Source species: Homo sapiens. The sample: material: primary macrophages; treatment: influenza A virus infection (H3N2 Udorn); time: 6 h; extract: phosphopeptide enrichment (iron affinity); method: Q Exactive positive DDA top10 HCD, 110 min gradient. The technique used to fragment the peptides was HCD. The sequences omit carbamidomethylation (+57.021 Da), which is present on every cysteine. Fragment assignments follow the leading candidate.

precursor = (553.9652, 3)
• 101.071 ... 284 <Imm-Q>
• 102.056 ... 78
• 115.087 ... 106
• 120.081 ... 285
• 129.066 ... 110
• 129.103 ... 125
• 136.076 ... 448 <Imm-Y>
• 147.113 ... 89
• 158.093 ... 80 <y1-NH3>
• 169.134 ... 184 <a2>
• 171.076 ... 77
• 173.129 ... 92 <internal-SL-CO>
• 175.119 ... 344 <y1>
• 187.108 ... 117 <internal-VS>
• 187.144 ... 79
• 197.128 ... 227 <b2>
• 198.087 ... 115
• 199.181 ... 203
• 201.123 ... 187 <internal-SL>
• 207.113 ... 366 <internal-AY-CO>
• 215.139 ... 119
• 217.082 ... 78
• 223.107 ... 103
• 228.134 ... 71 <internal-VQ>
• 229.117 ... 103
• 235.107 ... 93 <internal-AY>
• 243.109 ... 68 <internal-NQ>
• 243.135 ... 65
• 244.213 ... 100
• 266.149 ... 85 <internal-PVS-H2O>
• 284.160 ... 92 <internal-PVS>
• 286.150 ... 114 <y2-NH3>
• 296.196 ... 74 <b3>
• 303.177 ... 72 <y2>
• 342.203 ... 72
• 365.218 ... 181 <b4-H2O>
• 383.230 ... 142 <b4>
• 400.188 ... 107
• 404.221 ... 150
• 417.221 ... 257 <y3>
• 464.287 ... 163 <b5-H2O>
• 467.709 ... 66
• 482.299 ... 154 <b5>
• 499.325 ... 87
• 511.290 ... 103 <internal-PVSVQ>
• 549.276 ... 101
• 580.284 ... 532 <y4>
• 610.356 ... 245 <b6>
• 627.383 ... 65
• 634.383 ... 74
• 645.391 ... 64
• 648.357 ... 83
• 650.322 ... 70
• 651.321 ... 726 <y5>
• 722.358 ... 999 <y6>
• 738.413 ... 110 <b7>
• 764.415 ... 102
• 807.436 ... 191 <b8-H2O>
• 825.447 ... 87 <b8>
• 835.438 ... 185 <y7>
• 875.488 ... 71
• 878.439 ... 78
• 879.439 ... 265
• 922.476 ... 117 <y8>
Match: VPVSVQQSLAAYNQR, 0.98
Theoretical neutral mass: 1658.8740 Da | Precursor mass error: -0.1 ppm | Explained intensity: 69% | Cleavages seen: 13 of 14 | From protein: Programmed cell death 6-interacting protein (PDCD6IP, Q8WUM4) | Species: Homo sapiens | Order taken from the database: V1-P2